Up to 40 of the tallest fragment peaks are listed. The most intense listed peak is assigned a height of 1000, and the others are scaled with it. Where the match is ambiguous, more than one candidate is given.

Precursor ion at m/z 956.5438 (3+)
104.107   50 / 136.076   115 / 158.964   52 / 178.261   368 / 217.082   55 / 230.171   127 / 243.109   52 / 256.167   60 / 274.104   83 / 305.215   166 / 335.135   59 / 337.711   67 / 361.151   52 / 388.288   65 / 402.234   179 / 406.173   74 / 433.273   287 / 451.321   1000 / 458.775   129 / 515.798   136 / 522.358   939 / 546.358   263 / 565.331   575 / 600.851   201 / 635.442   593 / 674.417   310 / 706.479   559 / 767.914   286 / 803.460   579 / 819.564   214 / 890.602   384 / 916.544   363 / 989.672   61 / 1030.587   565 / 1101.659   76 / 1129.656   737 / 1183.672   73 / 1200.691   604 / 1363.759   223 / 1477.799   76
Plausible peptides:
1. [+304.2071]-QLQELNVAYNGAGDTVALALAK[+304.2071] (0.99)
Calculated mass: 2866.6050 Da
Matched intensity: 79%
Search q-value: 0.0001
Protein: NLR family member X1 (Nlrx1, Q3TL44)
Protein's organism: Mus musculus
Observed mass: 2866.610 Da
Residues the ladder does not order: G11-T15
Marked peaks: [(451.321, "y1"), (522.358, "y2"), (1129.656, "b7"), (1200.691, "b8"), (635.442, "y3"), (803.460, "b4"), (1030.587, "b6"), (706.479, "y4"), (890.602, "y6"), (916.544, "b5"), (674.417, "b3"), (433.273, "b1"), (546.358, "b2"), (1363.759, "b9"), (819.564, "y5"), (305.215, "tag ion"), (136.076, "Y immonium"), (274.104, "internal-GDT"), (1477.799, "b10"), (1101.659, "a7"), (406.173, "internal-AYNG"), (1183.672, "b8-NH3"), (989.672, "y7"), (256.167, "internal-ALA"), (335.135, "internal-YNG"), (217.082, "internal-DT"), (243.109, "internal-NGA")]

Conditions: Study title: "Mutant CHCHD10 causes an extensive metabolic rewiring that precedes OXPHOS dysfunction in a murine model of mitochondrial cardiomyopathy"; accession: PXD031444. The sample originates from Mus musculus. The protein sample was treated with trypsin for digestion. These are HCD spectra acquired on Orbitrap Fusion Lumos.